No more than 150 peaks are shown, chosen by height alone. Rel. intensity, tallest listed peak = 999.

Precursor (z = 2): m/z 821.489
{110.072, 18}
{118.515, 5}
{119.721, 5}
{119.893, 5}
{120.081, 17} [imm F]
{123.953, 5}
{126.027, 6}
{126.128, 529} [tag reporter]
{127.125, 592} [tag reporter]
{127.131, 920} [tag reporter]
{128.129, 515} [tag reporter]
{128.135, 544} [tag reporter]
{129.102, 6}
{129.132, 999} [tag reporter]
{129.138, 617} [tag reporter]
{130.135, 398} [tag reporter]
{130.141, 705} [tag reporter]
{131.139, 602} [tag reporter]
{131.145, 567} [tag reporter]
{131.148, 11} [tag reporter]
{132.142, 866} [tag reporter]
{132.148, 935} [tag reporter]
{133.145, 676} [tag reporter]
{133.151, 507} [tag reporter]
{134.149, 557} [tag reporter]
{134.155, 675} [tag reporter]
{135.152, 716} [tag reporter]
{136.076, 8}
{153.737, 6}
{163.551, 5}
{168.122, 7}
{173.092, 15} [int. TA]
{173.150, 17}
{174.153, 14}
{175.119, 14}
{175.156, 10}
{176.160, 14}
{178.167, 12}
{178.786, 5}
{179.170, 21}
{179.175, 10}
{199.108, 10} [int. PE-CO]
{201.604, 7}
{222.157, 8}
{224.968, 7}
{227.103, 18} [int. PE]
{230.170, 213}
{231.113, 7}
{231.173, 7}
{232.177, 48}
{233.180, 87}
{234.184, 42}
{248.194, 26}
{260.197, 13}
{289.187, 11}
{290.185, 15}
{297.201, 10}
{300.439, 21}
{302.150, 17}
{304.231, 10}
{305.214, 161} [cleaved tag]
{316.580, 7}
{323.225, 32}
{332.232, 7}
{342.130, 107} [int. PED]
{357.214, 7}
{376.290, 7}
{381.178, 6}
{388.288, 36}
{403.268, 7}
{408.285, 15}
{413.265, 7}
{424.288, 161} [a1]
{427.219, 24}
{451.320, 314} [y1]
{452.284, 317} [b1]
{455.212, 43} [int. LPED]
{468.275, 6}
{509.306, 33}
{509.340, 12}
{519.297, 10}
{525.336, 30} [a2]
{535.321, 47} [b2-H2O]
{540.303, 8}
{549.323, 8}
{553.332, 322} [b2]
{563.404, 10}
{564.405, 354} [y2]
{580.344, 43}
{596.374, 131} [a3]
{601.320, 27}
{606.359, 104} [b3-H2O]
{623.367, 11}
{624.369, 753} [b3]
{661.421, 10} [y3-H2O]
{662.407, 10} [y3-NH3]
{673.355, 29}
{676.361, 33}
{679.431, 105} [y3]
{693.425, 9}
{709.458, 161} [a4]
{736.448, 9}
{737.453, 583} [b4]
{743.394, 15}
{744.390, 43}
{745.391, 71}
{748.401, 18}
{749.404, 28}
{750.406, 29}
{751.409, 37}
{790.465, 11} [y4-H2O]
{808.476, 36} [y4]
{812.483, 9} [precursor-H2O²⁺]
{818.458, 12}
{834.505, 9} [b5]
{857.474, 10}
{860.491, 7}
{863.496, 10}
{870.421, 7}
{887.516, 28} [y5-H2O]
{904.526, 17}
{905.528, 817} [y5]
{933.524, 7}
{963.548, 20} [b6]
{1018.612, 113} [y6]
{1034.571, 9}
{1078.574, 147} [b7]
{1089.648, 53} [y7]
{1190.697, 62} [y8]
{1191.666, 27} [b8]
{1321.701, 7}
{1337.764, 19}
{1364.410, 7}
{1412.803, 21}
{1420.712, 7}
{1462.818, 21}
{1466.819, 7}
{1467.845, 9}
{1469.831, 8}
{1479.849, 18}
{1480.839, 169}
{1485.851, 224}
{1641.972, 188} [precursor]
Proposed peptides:
1. (tmtpro)-FTALPEDLK(tmtpro): 99%
Mods: a TMTpro tag on the N-terminus and a TMTpro tag on K9; Chemical formula: C64[13C]14H126N12[15N]4O21; Monoisotopic mass: 1640.9635 Da; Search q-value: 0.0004; Protein's organism: Homo sapiens; Residues the ladder does not order: none

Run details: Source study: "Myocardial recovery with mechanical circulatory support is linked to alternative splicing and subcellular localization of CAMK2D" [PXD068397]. This sample is of Homo sapiens origin. Proteolytic enzyme: trypsin. The instrument was Q Exactive HF-X. Fragment m/z values are singly charged equivalents where a charge could be assigned, and as recorded otherwise.